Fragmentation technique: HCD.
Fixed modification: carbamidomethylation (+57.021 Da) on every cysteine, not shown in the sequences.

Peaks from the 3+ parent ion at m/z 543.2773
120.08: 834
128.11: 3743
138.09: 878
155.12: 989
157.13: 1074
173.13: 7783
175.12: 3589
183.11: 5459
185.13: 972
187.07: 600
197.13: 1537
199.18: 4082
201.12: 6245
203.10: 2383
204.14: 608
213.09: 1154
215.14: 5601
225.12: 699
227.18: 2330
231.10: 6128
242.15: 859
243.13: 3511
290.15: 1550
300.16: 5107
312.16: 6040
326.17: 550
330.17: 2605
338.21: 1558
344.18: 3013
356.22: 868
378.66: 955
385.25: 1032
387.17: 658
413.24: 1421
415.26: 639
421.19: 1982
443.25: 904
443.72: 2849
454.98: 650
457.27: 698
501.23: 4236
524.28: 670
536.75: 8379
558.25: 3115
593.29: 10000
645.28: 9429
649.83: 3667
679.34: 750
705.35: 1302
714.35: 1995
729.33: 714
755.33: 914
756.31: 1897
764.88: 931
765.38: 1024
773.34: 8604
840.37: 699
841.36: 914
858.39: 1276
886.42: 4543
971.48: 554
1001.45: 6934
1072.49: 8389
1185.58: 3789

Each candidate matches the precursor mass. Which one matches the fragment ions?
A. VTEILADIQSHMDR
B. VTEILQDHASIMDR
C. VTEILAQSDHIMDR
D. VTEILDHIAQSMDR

The answer is A. Matched ions (b and y): 21 for A, 13 for B, 15 for C and 13 for D.

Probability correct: 0.99
Labelled peaks: 157.13 (internal LA-CO), 173.13 (a2), 175.12 (y1), 183.11 (b2-H2O), 185.13 (internal LA), 187.07 (internal AD), 199.18 (internal IL-CO), 201.12 (b2), 203.10 (internal TE-CO), 213.09 (internal TE-H2O), 215.14 (internal EI-CO), 225.12 (internal EI-H2O), 227.18 (internal IL), 231.10 (internal TE), 242.15 (internal IQ), 243.13 (internal EI), 290.15 (y2), 300.16 (internal LAD), 312.16 (b3-H2O), 326.17 (internal TEI-H2O), 330.17 (b3), 338.21 (internal EIL-H2O), 344.18 (internal TEI), 356.22 (internal EIL), 378.66 (y6-NH3²⁺), 387.17 (y6²⁺), 413.24 (internal ILAD), 415.26 (a4), 421.19 (y3), 443.25 (b4), 443.72 (y7²⁺), 457.27 (internal TEIL), 501.23 (y8²⁺), 536.75 (y9²⁺), 558.25 (y4), 593.29 (y10²⁺), 645.28 (y5), 649.83 (y11²⁺), 705.35 (y12-H2O²⁺), 714.35 (y12²⁺), 755.33 (y6-H2O), 756.31 (y6-NH3), 764.88 (y13²⁺), 765.38 (y13²⁺ iso1), 773.34 (y6), 886.42 (y7), 1001.45 (y8), 1072.49 (y9), 1185.58 (y10)